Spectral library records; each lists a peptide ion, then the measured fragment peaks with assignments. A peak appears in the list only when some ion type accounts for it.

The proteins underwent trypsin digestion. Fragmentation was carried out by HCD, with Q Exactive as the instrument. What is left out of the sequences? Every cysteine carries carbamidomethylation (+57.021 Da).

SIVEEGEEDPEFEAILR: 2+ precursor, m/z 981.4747
• '173.129': 27.83 <a2>
• '175.119': 14.21 <y1>
• '187.072': 7.25 <int. EG>
• '201.124': 31.98 <b2>
• '227.103': 2.98 <int. PE>
• '229.119': 16.25 <int. VE>
• '241.082': 5.94 <int. EE-18>
• '259.093': 4.51 <int. EE>
• '288.204': 4.69 <y2>
• '298.104': 5.61 <int. EEG-18>
• '300.192': 10.26 <b3>
• '316.115': 5.10 <int. EEG>
• '358.162': 4.60 <int. VEE>
• '401.288': 3.19 <y3>
• '429.236': 3.03 <b4>
• '472.325': 11.68 <y4>
• '601.366': 3.69 <y5>
• '687.339': 3.13 <int. PEFEAI>
• '748.437': 10.52 <y6>
• '877.478': 2.94 <y7>
• '974.532': 100.00 <y8>
• '1089.560': 12.41 <y9>
• '1218.602': 11.18 <y10>
• '1347.643': 3.91 <y11>
• '1404.669': 21.42 <y12>
• '1515.702': 3.42 <y13-18>
• '1533.710': 10.37 <y13>
• '1662.755': 6.85 <y14>
Conf.: 99%

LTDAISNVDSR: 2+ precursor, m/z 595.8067
• '86.097': 100.00 <imm L/I>
• '175.119': 16.82 <y1>
• '187.145': 20.79 <a2>
• '197.129': 9.96 <b2-18>
• '215.139': 15.53 <b2>
• '262.152': 44.93 <y2>
• '288.119': 12.01 <int. TDA>
• '312.156': 11.49 <b3-18>
• '330.166': 14.55 <b3>
• '401.204': 8.99 <b4>
• '677.322': 32.71 <y6>
• '790.406': 16.66 <y7>
• '861.441': 15.09 <y8>
• '976.473': 14.71 <y9>
Conf.: 99%